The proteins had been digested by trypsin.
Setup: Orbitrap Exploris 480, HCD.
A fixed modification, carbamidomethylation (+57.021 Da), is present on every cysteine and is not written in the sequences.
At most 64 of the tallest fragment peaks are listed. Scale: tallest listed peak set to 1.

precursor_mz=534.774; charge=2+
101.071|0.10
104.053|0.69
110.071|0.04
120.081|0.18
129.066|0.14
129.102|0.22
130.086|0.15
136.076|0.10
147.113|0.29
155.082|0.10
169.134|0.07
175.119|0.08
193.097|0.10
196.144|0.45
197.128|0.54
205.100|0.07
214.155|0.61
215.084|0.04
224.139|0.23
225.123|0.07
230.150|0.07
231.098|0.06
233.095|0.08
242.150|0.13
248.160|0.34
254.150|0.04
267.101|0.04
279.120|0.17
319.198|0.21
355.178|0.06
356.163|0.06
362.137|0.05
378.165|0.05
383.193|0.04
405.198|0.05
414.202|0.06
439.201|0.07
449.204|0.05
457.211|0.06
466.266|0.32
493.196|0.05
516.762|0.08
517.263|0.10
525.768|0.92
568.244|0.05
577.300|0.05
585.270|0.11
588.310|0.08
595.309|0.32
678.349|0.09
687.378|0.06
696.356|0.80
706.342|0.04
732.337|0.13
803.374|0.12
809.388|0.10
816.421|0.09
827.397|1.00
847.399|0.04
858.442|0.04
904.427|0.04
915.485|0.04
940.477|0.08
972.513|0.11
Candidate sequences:
#1 QIMTEFATK (prob. 99%)
Modified residues: none; Molecular formula: C47H77N11O15S; Matched intensity: 75%; Bond coverage: 8 of 8; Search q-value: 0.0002; From protein: Small ribosomal subunit protein uS15 (rpsO, A0A2A2UGB1); Position in protein: 10-18; Precursor neutral mass: 1067.533 Da
Labelled peaks:
101.071|0.10 = a1
104.053|0.69 = imm M
110.071|0.04 = none
120.081|0.18 = imm F
129.066|0.14 = none
129.102|0.22 = y1-18
130.086|0.15 = y1-17
136.076|0.10 = none
147.113|0.29 = y1
155.082|0.10 = none
169.134|0.07 = none
175.119|0.08 = none
193.097|0.10 = none
196.144|0.45 = none
197.128|0.54 = none
205.100|0.07 = internal MT-28
214.155|0.61 = a2
215.084|0.04 = internal MT-18
224.139|0.23 = b2-18
225.123|0.07 = b2-17
230.150|0.07 = y2-18
231.098|0.06 = internal TE
233.095|0.08 = internal MT
242.150|0.13 = b2
248.160|0.34 = y2
254.150|0.04 = none
267.101|0.04 = none
279.120|0.17 = none
319.198|0.21 = y3
355.178|0.06 = b3-18
356.163|0.06 = b3-17
362.137|0.05 = internal MTE
378.165|0.05 = internal TEF
383.193|0.04 = none
405.198|0.05 = y7-18^2
414.202|0.06 = y7^2
439.201|0.07 = none
449.204|0.05 = internal TEFA
457.211|0.06 = b4-17
466.266|0.32 = y4
493.196|0.05 = none
516.762|0.08 = none
517.263|0.10 = none
525.768|0.92 = prec-18^2
568.244|0.05 = none
577.300|0.05 = y5-18
585.270|0.11 = b5-18
588.310|0.08 = none
595.309|0.32 = y5
678.349|0.09 = y6-18
687.378|0.06 = none
696.356|0.80 = y6
706.342|0.04 = none
732.337|0.13 = b6-18
803.374|0.12 = b7-18
809.388|0.10 = y7-18
816.421|0.09 = none
827.397|1.00 = y7
847.399|0.04 = none
858.442|0.04 = none
904.427|0.04 = b8-18
915.485|0.04 = none
940.477|0.08 = y8
972.513|0.11 = none